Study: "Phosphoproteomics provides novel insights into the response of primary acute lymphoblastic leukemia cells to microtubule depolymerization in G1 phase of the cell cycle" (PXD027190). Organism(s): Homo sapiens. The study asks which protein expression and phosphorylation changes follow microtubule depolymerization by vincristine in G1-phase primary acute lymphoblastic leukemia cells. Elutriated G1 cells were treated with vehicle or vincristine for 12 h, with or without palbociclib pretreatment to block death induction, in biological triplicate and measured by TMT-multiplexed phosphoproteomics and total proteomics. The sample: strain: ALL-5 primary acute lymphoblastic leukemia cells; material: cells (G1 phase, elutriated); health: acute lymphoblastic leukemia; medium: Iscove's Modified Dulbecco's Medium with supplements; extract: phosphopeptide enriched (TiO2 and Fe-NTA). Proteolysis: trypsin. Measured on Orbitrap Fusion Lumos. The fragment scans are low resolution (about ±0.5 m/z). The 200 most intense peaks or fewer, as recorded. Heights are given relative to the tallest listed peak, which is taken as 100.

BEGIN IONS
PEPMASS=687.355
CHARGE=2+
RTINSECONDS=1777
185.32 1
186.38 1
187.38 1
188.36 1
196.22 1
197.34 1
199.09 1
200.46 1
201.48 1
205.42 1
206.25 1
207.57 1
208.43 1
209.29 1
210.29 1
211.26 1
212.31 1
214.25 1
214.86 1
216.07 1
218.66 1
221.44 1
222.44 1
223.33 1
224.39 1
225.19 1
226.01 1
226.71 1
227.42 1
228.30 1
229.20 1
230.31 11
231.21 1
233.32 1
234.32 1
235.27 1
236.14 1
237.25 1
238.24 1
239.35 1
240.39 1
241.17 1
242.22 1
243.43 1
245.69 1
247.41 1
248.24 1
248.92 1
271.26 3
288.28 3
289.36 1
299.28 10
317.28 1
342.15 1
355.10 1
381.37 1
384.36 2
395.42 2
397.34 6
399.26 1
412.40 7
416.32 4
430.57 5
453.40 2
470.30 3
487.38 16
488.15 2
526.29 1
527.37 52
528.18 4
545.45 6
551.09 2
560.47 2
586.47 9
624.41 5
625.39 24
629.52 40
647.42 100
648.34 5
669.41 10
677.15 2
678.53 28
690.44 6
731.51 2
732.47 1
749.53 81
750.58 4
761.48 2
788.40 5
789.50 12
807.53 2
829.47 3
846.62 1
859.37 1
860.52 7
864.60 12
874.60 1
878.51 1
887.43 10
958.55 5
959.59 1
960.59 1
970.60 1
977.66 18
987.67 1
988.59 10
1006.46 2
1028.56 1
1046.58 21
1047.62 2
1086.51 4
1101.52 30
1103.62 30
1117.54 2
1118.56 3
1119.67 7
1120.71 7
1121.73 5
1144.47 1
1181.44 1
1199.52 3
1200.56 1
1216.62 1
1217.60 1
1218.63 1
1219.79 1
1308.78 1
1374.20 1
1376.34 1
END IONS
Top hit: [TMT6plex]-S[Phospho]LDYVAQLR, secure
Modified residues: a TMT 6/10/11-plex tag on the N-terminus and phosphorylation on S1
Molecular formula: C55[13C]4H98N14[15N]O20P
Calculated mass: 1372.6955 Da
Intensity explained: 49%
Bond coverage: 7 of 8
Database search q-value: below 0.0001
Protein match: Probable helicase senataxin (SETX, Q7Z333)
Protein's organism: Homo sapiens
Precursor neutral mass: 1372.695 Da
Residues whose order the peaks leave open: L8-R9
Fragment matches:
y2-NH3 271.26
y2 288.28
b1 397.34
b2-H3PO4 412.40
y3 416.32
y4-NH3 470.30
y4 487.38
b3-H3PO4 527.37
b3-H3PO4 isotope 528.18
y5 586.47
b3 625.39
p-H2O^2 678.53
b4-H3PO4 690.44
y6-H2O 731.51
y6 749.53
y6 isotope 750.58
b4 788.40
b5-H3PO4 789.50
b6-H3PO4 860.52
y7 864.60
b5 887.43
b6 958.55
y8 977.66
b7-H3PO4 988.59
b7 1086.51